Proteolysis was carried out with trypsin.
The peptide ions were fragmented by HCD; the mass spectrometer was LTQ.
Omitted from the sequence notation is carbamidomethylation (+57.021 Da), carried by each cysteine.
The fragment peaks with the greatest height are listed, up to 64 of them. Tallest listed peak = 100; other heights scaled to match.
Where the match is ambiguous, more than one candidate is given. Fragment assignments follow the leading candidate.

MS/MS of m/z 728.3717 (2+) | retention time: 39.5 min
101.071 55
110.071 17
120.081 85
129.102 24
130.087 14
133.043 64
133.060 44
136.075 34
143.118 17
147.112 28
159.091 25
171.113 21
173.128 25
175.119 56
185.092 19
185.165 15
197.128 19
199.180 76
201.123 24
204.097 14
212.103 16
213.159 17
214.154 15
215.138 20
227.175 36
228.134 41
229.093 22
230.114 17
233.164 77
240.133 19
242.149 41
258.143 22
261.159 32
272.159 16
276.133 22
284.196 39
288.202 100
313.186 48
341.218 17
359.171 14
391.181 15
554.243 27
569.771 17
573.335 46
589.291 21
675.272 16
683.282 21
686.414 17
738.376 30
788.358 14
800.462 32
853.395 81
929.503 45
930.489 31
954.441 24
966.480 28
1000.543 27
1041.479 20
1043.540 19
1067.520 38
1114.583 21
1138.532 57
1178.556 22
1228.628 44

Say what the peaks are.
147.11 y_1 +K | 391.18 y_3 +DE | 554.24 y_4 +Y | 683.28 y_5 +E | 853.40 y_7 +GL | 966.48 y_8 +L | 1067.52 y_9 +T | 261.16 b_2 +IF | 129.10 y_1-H2O | 130.09 y_1-NH3 | 258.14 y_2-H2O | 1178.56 y_10-NH3 | 589.29 y_10-H2O++ | 233.16 a_2 | 272.16 int. TLG | 284.20 int. LGL | 101.07 imm(Q) | 120.08 imm(F) | 136.08 imm(Y)

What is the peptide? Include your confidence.
IFQTLGLEYDEK [99%]

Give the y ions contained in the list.
y1, y3, y4, y5, y7, y8 and y9.

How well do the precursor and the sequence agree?
The computed m/z is 728.3719; the error is therefore -0.3 ppm.

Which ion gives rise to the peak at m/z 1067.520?
m/z 1067.520 represents y_9, namely the last 9 residues (TLGLEYDEK), charge 1+.